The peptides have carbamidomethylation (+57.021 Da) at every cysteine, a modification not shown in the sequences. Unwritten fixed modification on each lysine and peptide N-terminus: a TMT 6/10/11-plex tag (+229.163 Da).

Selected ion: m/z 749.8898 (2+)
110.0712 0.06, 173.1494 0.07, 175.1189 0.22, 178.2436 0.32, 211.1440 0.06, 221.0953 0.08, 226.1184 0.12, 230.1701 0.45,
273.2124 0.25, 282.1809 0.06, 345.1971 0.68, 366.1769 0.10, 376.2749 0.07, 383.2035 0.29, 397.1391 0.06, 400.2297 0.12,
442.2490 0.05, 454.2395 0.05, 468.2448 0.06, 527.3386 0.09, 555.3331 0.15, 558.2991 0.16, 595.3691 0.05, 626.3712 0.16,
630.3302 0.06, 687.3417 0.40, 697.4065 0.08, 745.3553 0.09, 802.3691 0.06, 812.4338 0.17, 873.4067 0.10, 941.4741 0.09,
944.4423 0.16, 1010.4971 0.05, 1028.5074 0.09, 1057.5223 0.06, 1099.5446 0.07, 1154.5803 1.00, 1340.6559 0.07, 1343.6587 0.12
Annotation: 175.1189 is y1, 211.1440 is internal-PL, 226.1184 is internal-PQ, 230.1701 is intact tag, 282.1809 is internal-PLA, 345.1971 is b1, 383.2035 is y3-17, 400.2297 is y3, 442.2490 is b2, 454.2395 is y4-17, 468.2448 is internal-PLAAD, 527.3386 is a3, 555.3331 is b3, 558.2991 is y5, 626.3712 is b4, 687.3417 is y6, 697.4065 is b5, 802.3691 is y7, 812.4338 is b6, 873.4067 is y8, 941.4741 is b7, 944.4423 is y9, 1010.4971 is b8-18, 1028.5074 is b8, 1057.5223 is y10, 1099.5446 is b9, 1154.5803 is y11
Suggested sequence: DPLAADESAPQR (confident)
Modifications: only the fixed ones | Precursor error: +1.6 ppm | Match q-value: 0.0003 | Organism: Homo sapiens | Precursor neutral mass: 1497.765 Da | Order not fixed by the main ion series: P10-Q11

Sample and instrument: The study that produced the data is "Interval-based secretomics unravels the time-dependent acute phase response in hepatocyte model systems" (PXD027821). Sample organism: Homo sapiens. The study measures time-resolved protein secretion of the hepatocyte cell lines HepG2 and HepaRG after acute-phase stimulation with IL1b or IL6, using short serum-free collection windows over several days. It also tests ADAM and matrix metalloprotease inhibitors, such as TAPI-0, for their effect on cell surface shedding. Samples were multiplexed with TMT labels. Conditions of this sample: material: secretome (cell culture supernatant). The protein sample was treated with trypsin for digestion. Measured on Q Exactive.